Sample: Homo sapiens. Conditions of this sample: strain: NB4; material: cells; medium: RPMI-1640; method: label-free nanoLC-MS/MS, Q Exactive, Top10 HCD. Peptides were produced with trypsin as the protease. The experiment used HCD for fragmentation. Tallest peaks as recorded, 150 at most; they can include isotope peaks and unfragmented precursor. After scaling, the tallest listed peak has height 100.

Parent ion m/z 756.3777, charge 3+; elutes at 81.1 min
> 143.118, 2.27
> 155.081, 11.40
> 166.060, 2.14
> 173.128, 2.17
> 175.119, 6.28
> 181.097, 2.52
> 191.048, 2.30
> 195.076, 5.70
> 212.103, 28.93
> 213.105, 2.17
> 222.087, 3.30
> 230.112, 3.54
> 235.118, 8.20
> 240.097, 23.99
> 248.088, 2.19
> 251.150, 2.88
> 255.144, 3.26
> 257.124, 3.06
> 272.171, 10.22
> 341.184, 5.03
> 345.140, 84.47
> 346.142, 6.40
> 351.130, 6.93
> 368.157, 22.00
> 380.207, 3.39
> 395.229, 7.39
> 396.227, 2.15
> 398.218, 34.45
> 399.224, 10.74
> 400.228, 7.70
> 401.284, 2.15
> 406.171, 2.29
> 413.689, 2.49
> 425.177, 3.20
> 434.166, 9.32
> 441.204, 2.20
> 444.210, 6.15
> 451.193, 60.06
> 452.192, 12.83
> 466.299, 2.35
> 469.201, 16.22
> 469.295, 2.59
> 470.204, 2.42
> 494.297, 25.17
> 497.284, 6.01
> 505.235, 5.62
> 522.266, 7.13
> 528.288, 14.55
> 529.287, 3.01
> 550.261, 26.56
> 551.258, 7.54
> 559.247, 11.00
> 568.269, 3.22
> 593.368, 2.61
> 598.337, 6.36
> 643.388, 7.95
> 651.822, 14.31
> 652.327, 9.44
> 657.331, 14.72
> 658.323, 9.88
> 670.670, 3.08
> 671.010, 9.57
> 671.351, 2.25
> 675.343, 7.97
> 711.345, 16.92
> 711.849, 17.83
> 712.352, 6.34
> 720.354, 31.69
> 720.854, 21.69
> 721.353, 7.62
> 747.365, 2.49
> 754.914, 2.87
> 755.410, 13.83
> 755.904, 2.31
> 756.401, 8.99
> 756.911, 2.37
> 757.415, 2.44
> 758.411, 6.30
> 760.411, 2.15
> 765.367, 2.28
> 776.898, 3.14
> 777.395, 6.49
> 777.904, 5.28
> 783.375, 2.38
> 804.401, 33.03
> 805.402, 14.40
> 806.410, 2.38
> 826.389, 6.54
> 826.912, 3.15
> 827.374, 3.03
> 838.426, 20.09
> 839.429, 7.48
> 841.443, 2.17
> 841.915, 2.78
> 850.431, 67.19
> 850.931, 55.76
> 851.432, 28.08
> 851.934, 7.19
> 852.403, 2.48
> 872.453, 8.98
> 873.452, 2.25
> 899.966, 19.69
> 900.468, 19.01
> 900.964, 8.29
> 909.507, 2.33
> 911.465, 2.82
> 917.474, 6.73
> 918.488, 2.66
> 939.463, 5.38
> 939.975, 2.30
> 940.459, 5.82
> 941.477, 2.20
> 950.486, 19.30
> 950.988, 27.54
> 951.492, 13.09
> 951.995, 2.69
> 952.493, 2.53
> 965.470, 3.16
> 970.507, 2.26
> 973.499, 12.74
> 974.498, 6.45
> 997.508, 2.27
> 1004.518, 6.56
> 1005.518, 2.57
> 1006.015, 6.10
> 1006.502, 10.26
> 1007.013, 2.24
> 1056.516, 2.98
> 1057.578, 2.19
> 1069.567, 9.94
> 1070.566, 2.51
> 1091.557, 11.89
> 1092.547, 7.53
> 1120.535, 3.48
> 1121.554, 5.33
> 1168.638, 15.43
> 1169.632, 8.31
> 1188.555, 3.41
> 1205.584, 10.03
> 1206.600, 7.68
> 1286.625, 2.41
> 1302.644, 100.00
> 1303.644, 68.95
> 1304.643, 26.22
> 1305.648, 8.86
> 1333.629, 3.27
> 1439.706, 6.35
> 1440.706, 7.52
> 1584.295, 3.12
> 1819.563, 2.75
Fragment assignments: 175.119: y1 +R, 272.171: y2 +P, 528.288: y4 +QQ, 657.331: y5 +E, 804.401: y6 +F, 917.474: y7 +L, 1004.518: y8 +S, 1091.557: y9 +S, 1205.584: y10 +N, 1302.644: y11 +P, 651.822: y11++, 1439.706: y12 +H, 720.354: y12++, 776.898: y13++ +I, 850.431: y14++ +F, 899.966: y15++ +V, 950.486: y16++ +T, 240.097: b2 +[Gln->pyro-Glu]-QQ, 368.157: b3 +Q, 469.201: b4 +T, 568.269: b5 +V, 965.470: b8 +FIH, 255.144: y2-NH3, 1188.555: y10-NH3, 711.345: y12-H2O++, 711.849: y12-NH3++, 841.915: y14-NH3++, 941.477: y16-H2O++, 1006.015: y17-NH3++, 222.087: b2-H2O, 351.130: b3-NH3, 451.193: b4-H2O, 550.261: b5-H2O, 1333.629: b12-NH3, 212.103: a2, 230.112: internal QT, 235.118: internal HP, 251.150: internal IH, 257.124: internal QQ, 398.218: internal FIH, 497.284: internal VFIH, 213.105: a2 13C, 399.224: internal FIH 13C, 452.192: b4-H2O 13C, 470.204: b4 13C, 529.287: y4 13C, 652.327: y11++ 13C, 712.352: y12-NH3++ 13C, 720.854: y12++ 13C, 721.353: y12++ 13C2, 805.402: y6 13C, 806.410: y6 13C2, 850.931: y14++ 13C, 851.432: y14++ 13C2, 851.934: y14++ 13C3, 900.468: y15++ 13C, 900.964: y15++ 13C2, 950.988: y16++ 13C, 951.492: y16++ 13C2, 951.995: y16++ 13C3, 1005.518: y8 13C, 1303.644: y11 13C, 1304.643: y11 13C2, 1305.648: y11 13C3, 1440.706: y12 13C
Rank 1: [Gln->pyro-Glu]-QQQTVFIHPNSSLFEQQPR [high]
Molecular formula: C101H151N29O31 | Calculated mass: 2266.1131 Da | Precursor mass error: -0.8 ppm | Intensity explained: 66% | Backbone bonds with an ion: 16 of 18 | Protein match: Pre-mRNA-splicing factor ATP-dependent RNA helicase DHX16 (DHX16, O60231) | Residues: 964-982 | Species: Homo sapiens | Measured neutral mass: 2266.111 Da | Order not shown by the fragments: Q1-Q2